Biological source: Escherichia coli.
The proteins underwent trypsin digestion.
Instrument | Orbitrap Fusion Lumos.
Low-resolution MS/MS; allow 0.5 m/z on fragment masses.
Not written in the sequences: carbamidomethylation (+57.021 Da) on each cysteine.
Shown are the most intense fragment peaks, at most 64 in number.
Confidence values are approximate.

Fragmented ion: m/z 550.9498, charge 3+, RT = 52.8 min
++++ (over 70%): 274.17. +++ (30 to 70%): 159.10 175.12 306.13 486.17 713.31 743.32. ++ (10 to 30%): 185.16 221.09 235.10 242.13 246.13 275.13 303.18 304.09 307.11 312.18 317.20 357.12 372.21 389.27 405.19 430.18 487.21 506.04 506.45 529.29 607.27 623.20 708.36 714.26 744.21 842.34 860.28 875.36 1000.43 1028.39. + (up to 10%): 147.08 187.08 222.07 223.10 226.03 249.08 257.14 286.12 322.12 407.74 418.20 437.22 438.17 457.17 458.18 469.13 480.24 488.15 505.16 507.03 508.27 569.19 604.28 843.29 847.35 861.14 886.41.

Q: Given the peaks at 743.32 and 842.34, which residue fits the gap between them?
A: The peaks are 99.02 apart, matching valine (V) with residue mass 99.07.

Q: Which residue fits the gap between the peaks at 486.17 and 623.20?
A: The observed gap, 137.03, agrees with the residue mass of histidine (H), 137.06.

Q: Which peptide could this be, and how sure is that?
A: ERKDVDVWHPDVR
Match confidence: almost certain, 99%

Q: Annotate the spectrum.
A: 159.10 [W immonium]; 175.12 [y1+]; 257.14 [y2-NH3+]; 274.17 [y2+]; 286.12 [b2+]; 312.18 [y5++]; 372.21 [b6++ or y3-NH3+]; 389.27 [y3+]; 405.19 [y6++]; 469.13 [y4-NH3+]; 486.17 [y4+]; 529.29 [b4+]; 623.20 [y5+]; 743.32 [b6+]; 744.21 [b6+ iso1]; 842.34 [b7+]; 843.29 [b7+ iso1]; 1028.39 [b8+]

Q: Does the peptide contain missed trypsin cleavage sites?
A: Number missed: 2, directly after R2 and K3.